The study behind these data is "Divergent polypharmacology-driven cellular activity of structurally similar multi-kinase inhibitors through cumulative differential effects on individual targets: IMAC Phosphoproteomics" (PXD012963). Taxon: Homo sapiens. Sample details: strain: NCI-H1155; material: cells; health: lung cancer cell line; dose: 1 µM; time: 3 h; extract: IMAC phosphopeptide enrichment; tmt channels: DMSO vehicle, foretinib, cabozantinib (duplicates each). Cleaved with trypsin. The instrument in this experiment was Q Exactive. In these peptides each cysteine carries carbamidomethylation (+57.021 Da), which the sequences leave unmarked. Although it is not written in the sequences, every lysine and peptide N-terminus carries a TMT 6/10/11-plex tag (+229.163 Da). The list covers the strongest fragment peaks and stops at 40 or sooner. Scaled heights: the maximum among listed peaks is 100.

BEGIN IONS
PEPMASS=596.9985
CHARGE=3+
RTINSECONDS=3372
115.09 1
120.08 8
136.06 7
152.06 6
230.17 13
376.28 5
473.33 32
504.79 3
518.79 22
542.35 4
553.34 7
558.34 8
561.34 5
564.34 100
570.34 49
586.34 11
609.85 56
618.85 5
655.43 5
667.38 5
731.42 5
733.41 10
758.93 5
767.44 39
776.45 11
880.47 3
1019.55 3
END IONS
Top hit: GIGEFFRLS(+79.97)PK
P(correct): 99%
Modifications: phosphorylation on S9; Chemical formula: C75[13C]8H132N17[15N]2O22P; Theoretical neutral mass: 1787.9741 Da; Intensity explained: 65%; Cleavages seen: 6 of 10; Organism: Homo sapiens; Order not shown by the fragments: G1-E4, L8-S9
Peak assignments: [(120.08, "imm. F"), (230.17, "cleaved tag"), (376.28, "y1"), (473.33, "y2"), (518.79, "b7^2"), (542.35, "y3-H3PO4"), (553.34, "y7-H3PO4^2"), (564.34, "precursor-H3PO4^3"), (586.34, "b4"), (609.85, "b9-H3PO4^2"), (655.43, "y4-H3PO4"), (733.41, "b5"), (880.47, "b6"), (1019.55, "b7-NH3")]